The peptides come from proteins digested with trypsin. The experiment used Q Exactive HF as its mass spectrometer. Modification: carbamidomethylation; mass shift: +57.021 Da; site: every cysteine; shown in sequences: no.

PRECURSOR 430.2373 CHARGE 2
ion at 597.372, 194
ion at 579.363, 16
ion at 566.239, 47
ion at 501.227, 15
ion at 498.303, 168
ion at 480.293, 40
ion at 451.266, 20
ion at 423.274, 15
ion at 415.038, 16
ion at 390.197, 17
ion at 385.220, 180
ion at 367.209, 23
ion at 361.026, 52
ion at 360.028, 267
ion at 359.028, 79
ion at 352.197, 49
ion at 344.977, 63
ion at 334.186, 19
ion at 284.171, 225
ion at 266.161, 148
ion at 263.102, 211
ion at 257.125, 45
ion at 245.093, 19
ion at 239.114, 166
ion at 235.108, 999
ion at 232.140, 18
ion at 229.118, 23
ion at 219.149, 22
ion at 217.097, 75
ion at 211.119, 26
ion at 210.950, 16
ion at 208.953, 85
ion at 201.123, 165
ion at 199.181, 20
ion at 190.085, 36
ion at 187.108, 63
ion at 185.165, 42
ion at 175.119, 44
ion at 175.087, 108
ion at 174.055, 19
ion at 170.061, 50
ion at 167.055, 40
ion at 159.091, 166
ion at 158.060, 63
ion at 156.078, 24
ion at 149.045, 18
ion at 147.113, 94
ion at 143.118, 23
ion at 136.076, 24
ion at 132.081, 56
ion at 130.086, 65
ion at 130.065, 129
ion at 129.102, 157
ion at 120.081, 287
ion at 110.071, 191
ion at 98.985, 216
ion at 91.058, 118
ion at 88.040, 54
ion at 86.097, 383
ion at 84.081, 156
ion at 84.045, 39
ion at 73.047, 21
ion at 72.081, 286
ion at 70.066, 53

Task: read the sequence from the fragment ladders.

Precursor (2+) at m/z 430.2373: neutral mass 858.460 Da.

y series (read from the C-terminus; start 19.018, water plus a proton):
y1 147.113: +128.095 = K
y2 284.171: +137.058 = H
y3 385.220: +101.049 = T
y4 498.303: +113.083 = L/I
y5 597.372: +99.069 = V
Gap from the last y ion to MH+: 262.10 = possibly D + F, or M + M

Together the steps give [262.10 Da]VLTHK, with each open stretch written as its mass. L = Leu or Ile.

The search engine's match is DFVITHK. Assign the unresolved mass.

The gap of 262.10 is DF, calculated 262.095.
Whole peptide: calculated 858.460 Da, measured 858.460.

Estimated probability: 0.99
Marked peaks:
235.108  a2
86.097  imm. L/I
120.081  imm. F
72.081  imm. V
284.171  y2
263.102  b2
597.372  y5
110.071  imm. H
385.220  y3
498.303  y4
239.114  internal TH
129.102  y1-H2O
84.081  imm. K-NH3
266.161  y2-H2O
147.113  y1
130.086  y1-NH3
88.040  a1
352.197  internal ITH
480.293  y4-H2O
211.119  internal TH-CO
367.209  y3-H2O
451.266  internal VITH
245.093  b2-H2O
334.186  internal ITH-H2O
579.363  y5-H2O